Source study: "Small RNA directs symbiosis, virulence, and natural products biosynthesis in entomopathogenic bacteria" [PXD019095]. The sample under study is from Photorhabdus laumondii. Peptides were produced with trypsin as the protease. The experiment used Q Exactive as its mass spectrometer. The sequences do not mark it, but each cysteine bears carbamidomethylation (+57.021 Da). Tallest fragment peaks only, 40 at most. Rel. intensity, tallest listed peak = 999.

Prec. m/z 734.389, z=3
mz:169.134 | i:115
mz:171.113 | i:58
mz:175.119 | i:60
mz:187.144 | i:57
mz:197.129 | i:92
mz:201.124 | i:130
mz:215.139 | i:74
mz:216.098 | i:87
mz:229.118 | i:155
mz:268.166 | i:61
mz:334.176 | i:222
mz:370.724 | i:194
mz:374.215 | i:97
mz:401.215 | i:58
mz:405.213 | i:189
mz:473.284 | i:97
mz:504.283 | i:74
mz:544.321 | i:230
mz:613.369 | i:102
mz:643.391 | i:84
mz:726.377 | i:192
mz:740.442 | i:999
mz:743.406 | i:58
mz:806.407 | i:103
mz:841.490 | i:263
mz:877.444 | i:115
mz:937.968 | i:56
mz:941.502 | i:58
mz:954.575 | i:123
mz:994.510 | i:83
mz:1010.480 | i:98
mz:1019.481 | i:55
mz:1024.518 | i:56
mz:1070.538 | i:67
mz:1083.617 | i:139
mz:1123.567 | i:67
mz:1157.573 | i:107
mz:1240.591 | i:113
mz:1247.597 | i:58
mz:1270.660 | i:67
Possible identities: {"GIYAVGDNTGAVELTPVAVAAGR": "99%"}
PTMs: none | Share of listed intensity explained: 73% | Backbone bonds with an ion: 14 of 22 | Precursor neutral mass: 2200.145 Da | Residues the ladder does not order: G1-I2, G6-A11, A20-G22
Identified fragments:
mz:169.134 | i:115 | ion:int(PV-28)
mz:171.113 | i:58 | ion:b2
mz:175.119 | i:60 | ion:y1
mz:187.144 | i:57 | ion:int(LT-28)
mz:197.129 | i:92 | ion:int(PV)
mz:201.124 | i:130 | ion:int(VE-28)
mz:215.139 | i:74 | ion:int(LT)
mz:216.098 | i:87 | ion:int(NT)
mz:229.118 | i:155 | ion:int(VE)
mz:268.166 | i:61 | ion:int(PVA)
mz:334.176 | i:222 | ion:b3
mz:370.724 | i:194 | ion:y8^2
mz:374.215 | i:97 | ion:y4
mz:401.215 | i:58 | ion:?
mz:405.213 | i:189 | ion:b4
mz:473.284 | i:97 | ion:y5
mz:504.283 | i:74 | ion:b5
mz:544.321 | i:230 | ion:y6
mz:613.369 | i:102 | ion:?
mz:643.391 | i:84 | ion:y7
mz:726.377 | i:192 | ion:?
mz:740.442 | i:999 | ion:y8
mz:743.406 | i:58 | ion:?
mz:806.407 | i:103 | ion:?
mz:841.490 | i:263 | ion:y9
mz:877.444 | i:115 | ion:?
mz:937.968 | i:56 | ion:?
mz:941.502 | i:58 | ion:?
mz:954.575 | i:123 | ion:y10
mz:994.510 | i:83 | ion:?
mz:1010.480 | i:98 | ion:?
mz:1019.481 | i:55 | ion:b11
mz:1024.518 | i:56 | ion:?
mz:1070.538 | i:67 | ion:?
mz:1083.617 | i:139 | ion:y11
mz:1123.567 | i:67 | ion:?
mz:1157.573 | i:107 | ion:?
mz:1240.591 | i:113 | ion:?
mz:1247.597 | i:58 | ion:b13
mz:1270.660 | i:67 | ion:?
Looks chimeric with: QALSEEFYLELK, 2+, precursor 735.38. Ions: y7 at 941.502; y8 at 1070.538; y9 at 1157.573; y10 at 1270.660